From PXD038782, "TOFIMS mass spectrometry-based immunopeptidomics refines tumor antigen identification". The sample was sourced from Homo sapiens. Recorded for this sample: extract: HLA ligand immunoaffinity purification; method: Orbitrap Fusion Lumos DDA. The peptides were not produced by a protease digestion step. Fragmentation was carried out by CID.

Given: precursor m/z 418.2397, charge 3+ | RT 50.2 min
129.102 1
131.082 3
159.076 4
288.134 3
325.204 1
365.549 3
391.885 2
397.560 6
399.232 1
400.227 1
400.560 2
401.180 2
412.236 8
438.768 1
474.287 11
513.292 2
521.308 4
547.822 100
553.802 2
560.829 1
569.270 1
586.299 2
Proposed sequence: GTFANIKLFNK
Certainty: confident
Modified residues: none | Formula: C59H93N15O15 | Theoretical neutral mass: 1251.6976 Da | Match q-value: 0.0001 | Stretches of unproven order: N5-I6, L8-F9
Assigned peaks: 129.102 y1-18, 131.082 y2^2, 159.076 b2, 288.134 b3-18, 325.204 y5^2, 365.549 y9^3, 399.232 y10^3, 412.236 p-18^3, 438.768 y7^2, 474.287 y8^2, 521.308 y4, 547.822 y9^2, 553.802 b10^2, 586.299 b6-18